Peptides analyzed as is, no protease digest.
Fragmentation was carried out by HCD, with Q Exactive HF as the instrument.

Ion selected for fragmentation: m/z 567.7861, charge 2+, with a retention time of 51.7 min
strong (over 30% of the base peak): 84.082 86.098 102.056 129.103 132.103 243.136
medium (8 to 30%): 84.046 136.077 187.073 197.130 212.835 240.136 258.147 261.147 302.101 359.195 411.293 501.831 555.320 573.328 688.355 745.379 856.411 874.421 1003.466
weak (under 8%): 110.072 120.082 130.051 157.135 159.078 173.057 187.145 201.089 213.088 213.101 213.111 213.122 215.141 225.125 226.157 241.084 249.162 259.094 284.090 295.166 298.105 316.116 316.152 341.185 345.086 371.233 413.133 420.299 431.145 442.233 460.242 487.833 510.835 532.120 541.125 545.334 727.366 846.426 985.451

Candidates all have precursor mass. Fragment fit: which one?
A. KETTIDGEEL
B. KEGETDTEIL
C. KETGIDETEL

KETTIDGEEL, labeled A. b and y ions matched: 10 for A, 3 for B and 6 for C.

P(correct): 0.99
Matched peaks:
132.10,y1
261.15,y2
258.15,b2
359.20,b3
460.24,b4
573.33,b5
688.36,b6
745.38,b7
874.42,b8
1003.47,b9
243.14,y2-H2O
240.14,b2-H2O
341.19,b3-H2O
442.23,b4-H2O
555.32,b5-H2O
727.37,b7-H2O
856.41,b8-H2O
985.45,b9-H2O
545.33,a5
846.43,a8
159.08,GE-CO internal
173.06,DG internal
187.07,GE internal
187.15,TI-CO internal
197.13,TI-H2O internal
215.14,TI internal
241.08,EE-H2O internal
259.09,EE internal
284.09,DGE-H2O internal
298.11,GEE-H2O internal
302.10,DGE internal
316.12,GEE internal
431.15,DGEE internal
84.05,E-H2O immonium
84.08,K-NH3 immonium
86.10,L/I immonium
102.06,E immonium